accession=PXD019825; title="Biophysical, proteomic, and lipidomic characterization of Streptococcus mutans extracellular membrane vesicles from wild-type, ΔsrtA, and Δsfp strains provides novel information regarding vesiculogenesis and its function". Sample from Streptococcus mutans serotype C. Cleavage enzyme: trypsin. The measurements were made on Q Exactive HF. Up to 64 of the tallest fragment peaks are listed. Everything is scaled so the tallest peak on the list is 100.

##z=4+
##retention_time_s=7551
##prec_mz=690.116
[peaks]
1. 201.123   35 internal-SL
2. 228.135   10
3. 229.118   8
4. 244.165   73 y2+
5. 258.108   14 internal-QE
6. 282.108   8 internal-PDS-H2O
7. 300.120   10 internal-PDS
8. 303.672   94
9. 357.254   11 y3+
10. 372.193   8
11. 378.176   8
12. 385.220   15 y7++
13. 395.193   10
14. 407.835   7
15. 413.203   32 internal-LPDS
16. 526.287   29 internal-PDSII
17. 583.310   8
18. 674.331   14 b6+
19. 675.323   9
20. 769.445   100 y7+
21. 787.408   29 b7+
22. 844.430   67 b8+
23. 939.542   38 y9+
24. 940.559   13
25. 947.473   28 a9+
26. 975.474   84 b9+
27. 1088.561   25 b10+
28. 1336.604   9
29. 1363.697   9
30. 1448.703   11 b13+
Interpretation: IRGMESLGMIC[Carbamidomethyl]SLQELGLPDSIIPK, 90%
PTMs: carbamidomethylation on C11
Chemical formula: C119H205N31O37S3
Calculated mass: 2756.4275 Da
Matched intensity: 77%
Protein's organism: Streptococcus mutans
Order not fixed by the main ion series: I1-S6, C11-L13, Q14-L16, G17-L18, P19-I22, P24-K25